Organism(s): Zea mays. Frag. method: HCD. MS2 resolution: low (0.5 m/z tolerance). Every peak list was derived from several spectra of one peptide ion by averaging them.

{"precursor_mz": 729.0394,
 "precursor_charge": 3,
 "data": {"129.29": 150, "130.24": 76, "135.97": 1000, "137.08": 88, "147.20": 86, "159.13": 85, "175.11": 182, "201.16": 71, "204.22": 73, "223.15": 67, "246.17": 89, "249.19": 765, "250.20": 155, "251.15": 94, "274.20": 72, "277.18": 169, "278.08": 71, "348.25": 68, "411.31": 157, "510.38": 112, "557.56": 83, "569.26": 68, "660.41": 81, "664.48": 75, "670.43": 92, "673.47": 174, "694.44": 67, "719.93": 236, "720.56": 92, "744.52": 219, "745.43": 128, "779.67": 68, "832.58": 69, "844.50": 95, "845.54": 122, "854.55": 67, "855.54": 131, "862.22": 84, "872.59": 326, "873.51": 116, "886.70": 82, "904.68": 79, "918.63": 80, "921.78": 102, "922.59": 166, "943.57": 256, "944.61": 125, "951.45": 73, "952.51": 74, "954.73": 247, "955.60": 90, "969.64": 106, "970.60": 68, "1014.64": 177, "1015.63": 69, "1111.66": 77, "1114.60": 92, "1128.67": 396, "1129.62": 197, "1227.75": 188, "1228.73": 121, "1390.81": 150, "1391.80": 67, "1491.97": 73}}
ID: YLTGSATTYVNAAQAYVHVR (prob. 0.99)
Chemical formula: C98H149N27O30
Share of listed intensity explained: 62%
Fragment matches: 175.11 = y1, 274.20 = y2, 411.31 = y3, 510.38 = y4, 673.47 = y5, 744.52 = y6, 872.59 = y7, 943.57 = y8, 1014.64 = y9, 1128.67 = y10, 1227.75 = y11, 1390.81 = y12, 1491.97 = y13, 832.58 = y15^2, 904.68 = y17^2, 277.18 = b2, 694.44 = b7, 854.55 = y7-18, 855.54 = y7-17, 1111.66 = y10-17, 249.19 = a2, 135.97 = immonium Y, 745.43 = y6 isotope, 873.51 = y7 isotope, 944.61 = y8 isotope, 1015.63 = y9 isotope, 1129.62 = y10 isotope, 1228.73 = y11 isotope, 1391.80 = y12 isotope